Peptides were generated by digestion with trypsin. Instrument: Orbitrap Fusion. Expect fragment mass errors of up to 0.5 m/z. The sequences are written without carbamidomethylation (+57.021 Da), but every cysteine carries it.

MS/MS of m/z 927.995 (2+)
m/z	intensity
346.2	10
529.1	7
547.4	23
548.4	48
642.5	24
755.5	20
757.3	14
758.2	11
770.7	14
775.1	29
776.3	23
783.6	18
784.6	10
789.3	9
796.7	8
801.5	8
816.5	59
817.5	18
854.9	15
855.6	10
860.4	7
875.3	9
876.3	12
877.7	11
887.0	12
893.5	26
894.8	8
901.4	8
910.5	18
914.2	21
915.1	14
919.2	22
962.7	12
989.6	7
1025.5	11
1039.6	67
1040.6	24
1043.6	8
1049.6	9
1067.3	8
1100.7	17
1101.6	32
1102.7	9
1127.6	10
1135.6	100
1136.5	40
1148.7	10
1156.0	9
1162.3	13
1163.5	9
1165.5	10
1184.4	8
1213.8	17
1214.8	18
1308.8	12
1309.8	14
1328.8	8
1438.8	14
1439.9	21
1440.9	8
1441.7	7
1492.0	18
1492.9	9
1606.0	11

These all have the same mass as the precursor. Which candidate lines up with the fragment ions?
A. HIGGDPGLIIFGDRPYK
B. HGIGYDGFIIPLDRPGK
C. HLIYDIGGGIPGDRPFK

C

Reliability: 99%
Fragment matches:
- 547.4: y4
- 816.5: y7
- 1043.6: y10
- 1100.7: y11
- 1213.8: y12
- 1328.8: y13
- 1492.0: y14
- 642.5: b5
- 755.5: b6
- 1039.6: b10
- 1308.8: b13
- 346.2: b3-H2O
- 919.2: precursor-H2O(2+)
- 817.5: y7 isotope
- 1040.6: b10 isotope
- 1492.9: y14 isotope